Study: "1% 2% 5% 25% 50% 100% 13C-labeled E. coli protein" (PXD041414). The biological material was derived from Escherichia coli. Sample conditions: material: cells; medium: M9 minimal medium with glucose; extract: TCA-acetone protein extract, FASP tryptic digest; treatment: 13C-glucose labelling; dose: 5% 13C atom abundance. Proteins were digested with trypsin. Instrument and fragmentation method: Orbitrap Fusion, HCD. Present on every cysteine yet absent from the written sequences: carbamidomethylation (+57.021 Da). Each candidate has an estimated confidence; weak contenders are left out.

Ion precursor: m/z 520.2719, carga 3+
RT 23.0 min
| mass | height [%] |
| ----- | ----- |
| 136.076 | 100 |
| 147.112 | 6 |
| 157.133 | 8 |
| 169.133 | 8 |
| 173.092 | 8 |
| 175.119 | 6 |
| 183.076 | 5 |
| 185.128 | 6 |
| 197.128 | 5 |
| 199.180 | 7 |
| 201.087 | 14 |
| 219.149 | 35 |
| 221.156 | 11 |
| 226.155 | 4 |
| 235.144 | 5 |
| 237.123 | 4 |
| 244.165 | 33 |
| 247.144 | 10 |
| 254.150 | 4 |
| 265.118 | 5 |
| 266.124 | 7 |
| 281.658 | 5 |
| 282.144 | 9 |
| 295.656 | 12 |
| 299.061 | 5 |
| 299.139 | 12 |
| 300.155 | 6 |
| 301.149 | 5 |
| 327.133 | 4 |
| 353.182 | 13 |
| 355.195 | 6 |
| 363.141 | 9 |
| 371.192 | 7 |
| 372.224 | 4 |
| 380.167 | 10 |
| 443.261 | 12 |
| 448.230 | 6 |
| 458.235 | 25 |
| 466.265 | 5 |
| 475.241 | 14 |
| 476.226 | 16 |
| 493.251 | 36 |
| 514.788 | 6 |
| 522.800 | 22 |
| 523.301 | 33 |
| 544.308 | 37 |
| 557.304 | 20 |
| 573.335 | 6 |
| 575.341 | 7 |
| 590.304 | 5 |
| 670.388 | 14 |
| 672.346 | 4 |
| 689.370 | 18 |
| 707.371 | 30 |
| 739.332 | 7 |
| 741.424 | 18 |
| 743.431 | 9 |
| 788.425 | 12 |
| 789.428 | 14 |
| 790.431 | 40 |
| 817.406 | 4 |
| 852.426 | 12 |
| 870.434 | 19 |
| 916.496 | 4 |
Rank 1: QHNIPVYYTAQPK (prob. 99%)
PTMs: none | Elemental formula: C72H107N19O20 | Calculated mass: 1557.7940 Da | Precursor mass error: -0.1 ppm
Fragment ions: 147.112 y1 +K, 244.165 y2 +P, 372.224 y3 +Q, 443.261 y4 +A, 544.308 y5 +T, 707.371 y6 +Y, 870.434 y7 +Y, 266.124 b2 +QH, 380.167 b3 +N, 493.251 b4 +I, 590.304 b5 +P, 295.656 b5(2+), 689.370 b6 +V, 226.155 y2-H2O, 355.195 y3-NH3, 363.141 b3-NH3, 475.241 b4-H2O, 476.226 b4-NH3, 672.346 b6-NH3, 169.133 PV-CO internal, 173.092 TA internal, 197.128 PV internal, 237.123 YT-CO internal, 265.118 YT internal, 299.139 YY-CO internal, 301.149 TAQ internal, 327.133 YY internal, 136.076 imm(Y)